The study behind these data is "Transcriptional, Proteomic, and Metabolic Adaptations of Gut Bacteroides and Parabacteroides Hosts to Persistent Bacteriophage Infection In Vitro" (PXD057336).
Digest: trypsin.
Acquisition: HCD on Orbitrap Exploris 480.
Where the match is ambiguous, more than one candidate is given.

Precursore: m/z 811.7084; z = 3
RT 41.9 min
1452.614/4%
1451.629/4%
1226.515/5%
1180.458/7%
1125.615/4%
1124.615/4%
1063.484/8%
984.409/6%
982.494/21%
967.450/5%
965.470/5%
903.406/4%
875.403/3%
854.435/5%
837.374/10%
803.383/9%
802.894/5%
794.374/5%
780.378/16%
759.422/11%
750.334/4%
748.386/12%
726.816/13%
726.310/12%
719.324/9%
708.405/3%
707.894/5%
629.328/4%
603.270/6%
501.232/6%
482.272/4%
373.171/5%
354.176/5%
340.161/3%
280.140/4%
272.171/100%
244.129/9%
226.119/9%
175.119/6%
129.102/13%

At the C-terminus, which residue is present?
R, arginine.

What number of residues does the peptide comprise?
Residue count: 21.

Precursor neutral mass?
2432.103 Da, where the mass equals 3 times (m/z − 1.00728).

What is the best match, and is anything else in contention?
SGVEQKPQQPQNQM[Oxidation]SFSEDPR
Match probability: 0.99
Not ruled out: none close

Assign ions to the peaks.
[(272.171, "y2"), (982.494, "b9"), (726.816, "y12++ isotope"), (726.310, "y12++"), (837.374, "y7"), (244.129, "b3"), (226.119, "b3-H2O"), (984.409, "y8"), (603.270, "y5"), (501.232, "b5"), (175.119, "y1"), (354.176, "internal-PQQ"), (373.171, "b4"), (1226.515, "y10"), (854.435, "b8"), (965.470, "b9-NH3"), (629.328, "b6"), (750.334, "y6"), (1451.629, "y12"), (482.272, "internal-QKPQ"), (340.161, "internal-PQN")]